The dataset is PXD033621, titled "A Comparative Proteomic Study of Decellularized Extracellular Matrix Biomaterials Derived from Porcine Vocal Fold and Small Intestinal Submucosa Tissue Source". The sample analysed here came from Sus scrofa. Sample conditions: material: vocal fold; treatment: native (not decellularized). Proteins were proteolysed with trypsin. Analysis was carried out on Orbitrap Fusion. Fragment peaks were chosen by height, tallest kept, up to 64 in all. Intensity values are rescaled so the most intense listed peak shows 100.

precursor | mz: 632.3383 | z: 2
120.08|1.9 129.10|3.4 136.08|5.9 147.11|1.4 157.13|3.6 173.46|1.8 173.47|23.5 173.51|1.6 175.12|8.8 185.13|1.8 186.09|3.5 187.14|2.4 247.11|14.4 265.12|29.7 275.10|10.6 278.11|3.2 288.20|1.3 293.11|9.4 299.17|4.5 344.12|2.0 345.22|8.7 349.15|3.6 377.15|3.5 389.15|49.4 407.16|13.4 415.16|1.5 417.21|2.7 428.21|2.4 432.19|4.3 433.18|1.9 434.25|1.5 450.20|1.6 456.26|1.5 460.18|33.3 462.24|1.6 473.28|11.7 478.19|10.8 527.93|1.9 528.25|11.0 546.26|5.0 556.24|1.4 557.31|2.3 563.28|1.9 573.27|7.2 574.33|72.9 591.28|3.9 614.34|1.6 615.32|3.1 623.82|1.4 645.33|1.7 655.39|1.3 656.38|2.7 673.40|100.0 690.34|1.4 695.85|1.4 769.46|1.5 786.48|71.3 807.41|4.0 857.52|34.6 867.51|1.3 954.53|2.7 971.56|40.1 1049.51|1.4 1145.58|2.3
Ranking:
1) EYNALVTQGLR (confidence 99%)
Chemical formula: C55H90N16O18
Calculated mass: 1262.6619 Da
Mass error: +0.1 ppm
Taxon: Sus scrofa
Peak labels: immonium Y = 136.08, int. AL-CO = 157.13, y1 = 175.12, int. AL = 185.13, int. NA = 186.09, a2 = 265.12, b2-H2O = 275.10, int. YN = 278.11, y2 = 288.20, b2 = 293.11, int. NAL = 299.17, y3 = 345.22, int. YNA = 349.15, b3-H2O = 389.15, b3 = 407.16, a4 = 450.20, y4-NH3 = 456.26, b4-H2O = 460.18, int. YNAL = 462.24, y4 = 473.28, b4 = 478.19, y5-NH3 = 557.31, a5 = 563.28, b5-H2O = 573.27, y5 = 574.33, b5 = 591.28, precursor-NH3²⁺ = 623.82, y6-H2O = 655.39, y6-NH3 = 656.38, y6 = 673.40, y7-NH3 = 769.46, y7 = 786.48, y8 = 857.52, y9-NH3 = 954.53, y9 = 971.56